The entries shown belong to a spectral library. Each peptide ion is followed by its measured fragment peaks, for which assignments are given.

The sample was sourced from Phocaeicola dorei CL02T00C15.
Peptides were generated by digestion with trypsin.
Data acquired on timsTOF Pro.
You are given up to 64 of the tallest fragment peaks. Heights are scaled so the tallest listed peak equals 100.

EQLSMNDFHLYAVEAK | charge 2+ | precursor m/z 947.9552
258.108 (I=11) [b2] 329.184 (I=9) [y3-H2O] 341.179 (I=28) 347.191 (I=10) [y3] 440.213 (I=11) [b4-H2O]
446.261 (I=11) [y4] 448.281 (I=7) 458.225 (I=16) [b4] 458.233 (I=13) 460.215 (I=7)
495.257 (I=5) 498.796 (I=7) 517.295 (I=17) [y5] 528.297 (I=6) 539.318 (I=6)
561.192 (I=6) 571.272 (I=6) 591.269 (I=7) 597.324 (I=6) 603.276 (I=9)
610.240 (I=7) 613.323 (I=6) 629.325 (I=13) 680.366 (I=20) [y6] 688.395 (I=6)
697.342 (I=8) 719.331 (I=10) [y12 2+] 719.846 (I=7) 738.791 (I=6) 745.404 (I=6)
750.354 (I=6) 755.438 (I=6) 763.871 (I=20) 763.886 (I=15) 765.403 (I=6)
774.845 (I=6) 793.450 (I=14) [y7] 794.443 (I=12) 811.402 (I=6) 817.402 (I=10)
818.346 (I=9) [b7] 819.403 (I=20) [y14 2+] 845.401 (I=6) 859.035 (I=6) 863.480 (I=8)
875.417 (I=6) 883.433 (I=8) [y15 2+] 883.948 (I=7) 884.444 (I=8) 894.796 (I=7)
904.432 (I=6) 912.406 (I=8) 930.935 (I=17) 938.409 (I=6) 938.477 (I=8)
938.949 (I=58) [parent-H2O 2+] 939.447 (I=100) [parent-NH3 2+] 940.999 (I=6) 1065.218 (I=6) 1072.499 (I=5)
1089.475 (I=6) 1125.183 (I=8) 1192.629 (I=13) 1306.644 (I=7) [y11]
Certainty: high

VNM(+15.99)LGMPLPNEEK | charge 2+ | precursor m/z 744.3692
299.141 (I=15) 350.135 (I=11) 361.153 (I=24) [b3] 374.184 (I=11) 375.167 (I=11) [internal NM(+15.99)L]
402.180 (I=14) 446.242 (I=10) [a4] 449.195 (I=27) 464.176 (I=12) 474.240 (I=16) [b4]
514.235 (I=15) [b5-NH3] 530.238 (I=11) 531.259 (I=14) [b5] 532.261 (I=14) 581.268 (I=13)
587.307 (I=11) 598.298 (I=10) [b6-CH4SO] 612.254 (I=66) 615.765 (I=12) 616.262 (I=21)
616.294 (I=86) [y5] 621.842 (I=22) 624.269 (I=17) 624.772 (I=23) 628.241 (I=17)
631.288 (I=19) 633.365 (I=11) 636.855 (I=51) 637.291 (I=13) 637.818 (I=16)
638.309 (I=13) 638.835 (I=74) 645.266 (I=12) [b6-NH3] 645.856 (I=10) 654.819 (I=12)
662.300 (I=23) [b6] 663.296 (I=24) 672.804 (I=11) 680.811 (I=16) 704.350 (I=14)
711.324 (I=47) 712.364 (I=24) [parent-CH4SO 2+] 714.359 (I=19) 726.886 (I=28) 735.362 (I=34) [parent-H2O 2+]
735.845 (I=37) 735.852 (I=37) [parent-NH3 2+] 735.868 (I=37) [parent-H2O 2+ 13C] 736.387 (I=17) 736.829 (I=11)
746.354 (I=88) 746.869 (I=40) 826.430 (I=100) [y7] 858.389 (I=34) 860.407 (I=13)
860.500 (I=38) 861.492 (I=11) 957.464 (I=12) [y8] 959.443 (I=30) 992.508 (I=12)
1014.493 (I=32) [y9] 1088.502 (I=13) 1137.588 (I=11) 1162.506 (I=10)
Certainty: high

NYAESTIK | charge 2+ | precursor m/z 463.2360
245.095 (I=19) 250.120 (I=27) [a2] 251.112 (I=7) 287.099 (I=5) 300.118 (I=9)
301.134 (I=8) 315.106 (I=6) 349.151 (I=5) [b3] 351.165 (I=5) 358.182 (I=5)
361.248 (I=8) [y3] 371.156 (I=14) 378.210 (I=4) 389.165 (I=5) [internal AEST] 393.700 (I=5)
394.182 (I=6) 396.219 (I=6) 409.698 (I=5) 411.708 (I=5) 417.726 (I=5)
429.215 (I=5) 430.236 (I=7) 431.212 (I=5) [internal ESTI] 431.740 (I=5) 444.133 (I=6)
446.212 (I=20) 446.708 (I=5) 448.248 (I=7) 448.276 (I=17) [y4] 449.273 (I=8)
455.727 (I=5) 456.258 (I=6) 480.220 (I=6) 483.135 (I=4) 484.242 (I=7)
500.231 (I=9) 530.306 (I=16) 542.329 (I=5) 543.280 (I=5) 544.272 (I=5)
550.253 (I=4) 555.293 (I=5) 559.310 (I=14) [y5-H2O] 577.316 (I=64) [y5] 595.261 (I=5)
601.325 (I=7) 618.341 (I=10) 620.317 (I=5) 624.270 (I=7) 648.269 (I=5) [b6-H2O]
648.353 (I=100) [y6] 652.272 (I=29) 696.346 (I=5) 719.346 (I=5) 733.367 (I=13)
737.357 (I=9) 747.349 (I=9) 756.417 (I=5) 757.428 (I=15) 765.356 (I=23)
766.347 (I=9) 811.424 (I=20) [y7] 821.397 (I=12) 822.410 (I=10)
Certainty: high